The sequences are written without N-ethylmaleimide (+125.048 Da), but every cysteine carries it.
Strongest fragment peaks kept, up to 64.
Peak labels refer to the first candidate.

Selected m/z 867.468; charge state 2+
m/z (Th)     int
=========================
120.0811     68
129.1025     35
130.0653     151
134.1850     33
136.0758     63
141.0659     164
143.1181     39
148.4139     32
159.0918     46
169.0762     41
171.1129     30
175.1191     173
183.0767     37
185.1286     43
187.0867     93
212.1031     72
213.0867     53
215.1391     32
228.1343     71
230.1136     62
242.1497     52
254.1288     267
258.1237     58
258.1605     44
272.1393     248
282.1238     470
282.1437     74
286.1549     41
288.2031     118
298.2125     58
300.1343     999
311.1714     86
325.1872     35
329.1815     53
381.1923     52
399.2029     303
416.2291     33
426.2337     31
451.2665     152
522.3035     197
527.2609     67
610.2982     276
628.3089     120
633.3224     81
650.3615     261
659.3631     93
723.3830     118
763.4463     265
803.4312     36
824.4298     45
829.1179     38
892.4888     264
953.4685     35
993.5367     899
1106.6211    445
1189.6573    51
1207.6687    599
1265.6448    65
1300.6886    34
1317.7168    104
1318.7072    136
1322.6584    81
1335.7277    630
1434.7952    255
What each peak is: 175.1191 = y1 +R; 288.2031 = y2 +I; 451.2665 = y3 +Y; 522.3035 = y4 +A; 650.3615 = y5 +Q; 763.4463 = y6 +L; 892.4888 = y7 +E; 993.5367 = y8 +T; 1106.6211 = y9 +L; 1207.6687 = y10 +T; 1335.7277 = y11 +Q; 1434.7952 = y12 +V; 300.1343 = b2 +(+42.01)-AW; 399.2029 = b3 +V; 527.2609 = b4 +Q; 628.3089 = b5 +T; 1189.6573 = y10-H2O; 1317.7168 = y11-H2O; 1318.7072 = y11-NH3; 659.3631 = y11-H2O++; 282.1238 = b2-H2O; 381.1923 = b3-H2O; 610.2982 = b5-H2O; 723.3830 = b6-H2O; 824.4298 = b7-H2O; 953.4685 = b8-H2O; 1265.6448 = b11-H2O; 272.1393 = a2; 212.1031 = int. QT-H2O; 215.1391 = int. TL; 228.1343 = int. VQ; 230.1136 = int. QT; 242.1497 = int. LQ; 258.1605 = int. WV-CO; 286.1549 = int. WV; 311.1714 = int. VQT-H2O; 329.1815 = int. VQT; 136.0758 = immonium Y; 159.0918 = immonium W
Peptide: (+42.01)-AWVQTLTELQAYIR [75%]
Measured neutral mass: 1732.921 Da

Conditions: Sample from Drosophila melanogaster. Experimental condition: strain: S2R+; material: cells; genotype: control knockdown (lacZ dsRNA). The protease used was trypsin. Instrument: Q Exactive Plus, HCD.